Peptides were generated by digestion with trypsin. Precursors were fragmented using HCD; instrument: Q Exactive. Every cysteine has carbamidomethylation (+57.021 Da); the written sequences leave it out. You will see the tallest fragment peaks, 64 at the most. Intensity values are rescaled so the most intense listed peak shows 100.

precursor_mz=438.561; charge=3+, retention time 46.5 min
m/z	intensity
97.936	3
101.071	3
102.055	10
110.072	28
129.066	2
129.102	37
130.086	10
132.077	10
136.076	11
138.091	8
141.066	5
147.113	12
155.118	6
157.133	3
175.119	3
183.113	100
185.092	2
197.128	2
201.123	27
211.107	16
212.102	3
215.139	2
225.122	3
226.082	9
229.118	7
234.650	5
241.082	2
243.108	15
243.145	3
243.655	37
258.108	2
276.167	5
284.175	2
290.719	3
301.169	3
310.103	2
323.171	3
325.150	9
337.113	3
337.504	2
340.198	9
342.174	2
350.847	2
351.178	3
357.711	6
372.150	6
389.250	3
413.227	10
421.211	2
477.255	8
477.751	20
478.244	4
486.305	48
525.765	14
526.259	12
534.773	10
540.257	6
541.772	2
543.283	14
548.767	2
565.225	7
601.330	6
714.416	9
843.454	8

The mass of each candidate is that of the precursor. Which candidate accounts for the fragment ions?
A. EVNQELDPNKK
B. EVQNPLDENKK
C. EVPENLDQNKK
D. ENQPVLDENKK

Which one? A, EVNQELDPNKK. Matched b and y ions per candidate: 11 for A, 5 for B, 4 for C and 3 for D.

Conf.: high, 99%
Peaks accounted for:
* 147.113 = y1+
* 389.250 = y3+
* 486.305 = y4+
* 243.655 = y4++
* 601.330 = y5+
* 301.169 = y5++
* 714.416 = y6+
* 357.711 = y6++
* 843.454 = y7+
* 543.283 = y9++
* 229.118 = b2+
* 129.102 = y1-H2O+
* 130.086 = y1-NH3+
* 413.227 = y7-H2O++
* 477.255 = y8-H2O++
* 477.751 = y8-NH3++
* 534.773 = y9-NH3++
* 211.107 = b2-H2O+
* 325.150 = b3-H2O+
* 102.055 = a1+
* 201.123 = a2+
* 212.102 = PN internal
* 243.108 = NQ internal
* 243.145 = NK internal
* 258.108 = QE internal
* 340.198 = PNK internal
* 342.174 = VNQ internal
* 372.150 = NQE internal
* 101.071 = imm(Q)